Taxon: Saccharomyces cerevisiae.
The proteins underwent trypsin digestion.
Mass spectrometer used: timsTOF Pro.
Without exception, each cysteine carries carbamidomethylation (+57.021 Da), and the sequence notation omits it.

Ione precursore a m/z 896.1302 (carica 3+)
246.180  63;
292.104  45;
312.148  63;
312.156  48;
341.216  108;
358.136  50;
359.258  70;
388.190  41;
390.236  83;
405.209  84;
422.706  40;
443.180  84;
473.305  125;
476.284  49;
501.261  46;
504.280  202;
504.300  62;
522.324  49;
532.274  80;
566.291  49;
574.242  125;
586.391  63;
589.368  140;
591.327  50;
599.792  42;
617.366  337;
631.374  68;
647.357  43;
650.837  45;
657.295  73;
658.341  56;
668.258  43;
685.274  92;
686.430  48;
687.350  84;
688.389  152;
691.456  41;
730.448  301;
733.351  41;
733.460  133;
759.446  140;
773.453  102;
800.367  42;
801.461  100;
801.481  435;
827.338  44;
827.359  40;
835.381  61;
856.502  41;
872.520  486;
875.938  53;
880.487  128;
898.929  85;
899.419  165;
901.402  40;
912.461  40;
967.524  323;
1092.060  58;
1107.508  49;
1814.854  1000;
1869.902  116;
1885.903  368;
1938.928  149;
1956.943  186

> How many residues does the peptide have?
The peptide has 24 residues.

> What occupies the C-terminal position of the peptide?
K, lysine.

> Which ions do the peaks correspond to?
{"246.180": "y2", "473.305": "y4", "586.391": "y5", "733.460": "y6", "880.487": "y7", "967.524": "y8", "658.341": "y11 2+", "1814.854": "y16", "1885.903": "y17", "1956.943": "y18", "1092.060": "y20 2+", "341.216": "b3", "504.280": "b4", "617.366": "b5", "730.448": "b6", "801.481": "b7", "872.520": "b8", "800.367": "y14-NH3 2+", "898.929": "y16-H2O 2+", "899.419": "y16-NH3 2+", "1938.928": "y18-H2O", "476.284": "a4", "589.368": "a5", "358.136": "int. DGGQ", "390.236": "int. YLL", "405.209": "int. QYL"}

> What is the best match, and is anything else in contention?
LVQYLLAAPTEDGGQYSM(ox)FLNLVK
Reliability: 99%

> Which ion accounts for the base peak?
Identity of m/z 1814.854: y16 - the last 16 residues (PTEDGGQYSMFLNLVK), charge 1+.

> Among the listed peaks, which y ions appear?
y2, y4, y5, y6, y7, y8, y11, y16, y17, y18 and y20.

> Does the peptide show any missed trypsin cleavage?
Missed cleavages: none.